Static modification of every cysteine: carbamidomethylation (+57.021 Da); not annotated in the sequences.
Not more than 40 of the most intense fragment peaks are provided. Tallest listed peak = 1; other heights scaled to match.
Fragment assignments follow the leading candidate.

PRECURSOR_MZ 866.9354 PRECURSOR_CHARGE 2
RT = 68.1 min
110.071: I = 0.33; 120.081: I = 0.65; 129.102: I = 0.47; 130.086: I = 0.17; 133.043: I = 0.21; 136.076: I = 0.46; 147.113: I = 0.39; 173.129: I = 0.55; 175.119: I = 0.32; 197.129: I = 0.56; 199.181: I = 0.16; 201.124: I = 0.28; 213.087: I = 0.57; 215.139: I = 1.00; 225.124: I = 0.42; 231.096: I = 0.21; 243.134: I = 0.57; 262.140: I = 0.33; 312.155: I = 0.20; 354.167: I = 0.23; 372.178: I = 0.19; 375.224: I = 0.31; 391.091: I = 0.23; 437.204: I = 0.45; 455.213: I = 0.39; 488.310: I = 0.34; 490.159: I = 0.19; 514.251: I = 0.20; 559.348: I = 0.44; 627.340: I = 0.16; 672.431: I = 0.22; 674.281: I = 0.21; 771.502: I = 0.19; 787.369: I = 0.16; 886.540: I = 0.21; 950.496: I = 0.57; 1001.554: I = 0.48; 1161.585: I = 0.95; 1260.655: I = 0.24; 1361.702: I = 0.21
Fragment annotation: y1-H2O (129.102); y1-NH3 (130.086); C(cam) immonium (133.043); y1 (147.113); int(TV-CO) (173.129); int(TV) (201.124); a2 (215.139); b2-H2O (225.124); b2 (243.134); y2 (262.140); b3-H2O (354.167); b3 (372.178); y3 (375.224); int(CN(deam)D) (391.091); b4-H2O (455.213); y4 (488.310); int(VCN(deam)D) (490.159); y5 (559.348); y6 (672.431); y7 (771.502); y9 (1001.554); y10 (1161.585); y11 (1260.655); y12 (1361.702)
What it could be:
#1 ELETVCN(deam)DVLALLDK 0.99
Modified residues: deamidation on N7
Theoretical neutral mass: 1731.8601 Da
Error: -2.2 ppm
Share of listed intensity explained: 62%
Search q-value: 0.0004
Species: Oryctolagus cuniculus
Order taken from the database: E1-L2, N7-D8

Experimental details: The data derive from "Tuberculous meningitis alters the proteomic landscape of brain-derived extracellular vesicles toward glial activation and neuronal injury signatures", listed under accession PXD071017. The specimen is from Oryctolagus cuniculus. Recorded for this sample: material: brain-derived extracellular vesicles. Protease for the digest: trypsin. What were the spectra measured on? Orbitrap Exploris 240.